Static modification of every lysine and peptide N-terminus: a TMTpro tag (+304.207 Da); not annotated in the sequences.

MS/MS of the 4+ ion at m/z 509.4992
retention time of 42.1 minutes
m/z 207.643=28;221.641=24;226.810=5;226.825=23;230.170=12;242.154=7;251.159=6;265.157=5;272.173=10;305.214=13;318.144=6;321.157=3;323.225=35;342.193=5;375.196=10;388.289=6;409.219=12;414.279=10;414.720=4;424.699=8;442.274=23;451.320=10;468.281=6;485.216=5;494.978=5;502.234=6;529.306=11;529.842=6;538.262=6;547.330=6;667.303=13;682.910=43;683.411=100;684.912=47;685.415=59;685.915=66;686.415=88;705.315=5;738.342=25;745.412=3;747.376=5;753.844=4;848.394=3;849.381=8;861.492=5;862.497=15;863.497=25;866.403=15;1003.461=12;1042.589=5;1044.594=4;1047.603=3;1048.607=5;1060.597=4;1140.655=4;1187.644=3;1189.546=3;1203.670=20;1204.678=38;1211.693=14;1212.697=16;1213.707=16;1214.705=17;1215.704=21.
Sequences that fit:
1. HSPGYWHQAEEAYR 99%
Elemental formula: C86[13C]7H128N24[15N]2O26
Intensity explained: 21%
Bond coverage: 11 of 13
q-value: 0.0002
Precursor neutral mass: 2033.968 Da
Order taken from the database: A12-R14
Peak assignments: 409.219: y(3), 538.262: y(4), 667.303: y(5), 738.342: y(6), 866.403: y(7), 1003.461: y(8), 502.234: y(8)++, 1189.546: y(9), 705.315: y(11)++, 753.844: y(12)++, 442.274: b(1), 221.641: b(1)++, 529.306: b(2), 265.157: b(2)++, 342.193: b(4)++, 321.157: y(2)-NH3, 848.394: y(7)-H2O, 849.381: y(7)-NH3, 424.699: y(7)-H2O++, 414.720: b(5)-H2O++, 414.279: a(1), 305.214: cleaved tag

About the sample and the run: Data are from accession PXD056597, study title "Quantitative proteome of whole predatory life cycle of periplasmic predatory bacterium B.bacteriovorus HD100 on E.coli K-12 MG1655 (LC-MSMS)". Organism(s): Bdellovibrio bacteriovorus HD100. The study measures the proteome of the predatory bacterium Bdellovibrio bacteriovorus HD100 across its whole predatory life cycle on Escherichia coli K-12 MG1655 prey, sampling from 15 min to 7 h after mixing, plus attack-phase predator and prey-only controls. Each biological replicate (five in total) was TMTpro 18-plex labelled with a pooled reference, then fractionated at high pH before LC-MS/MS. Experimental condition: strain: HD100 and K-12 MG1655; material: cell pellet; genotype: wild type; medium: Ca/HEPES buffer. Protease: trypsin. MS instrument: Orbitrap Fusion Lumos.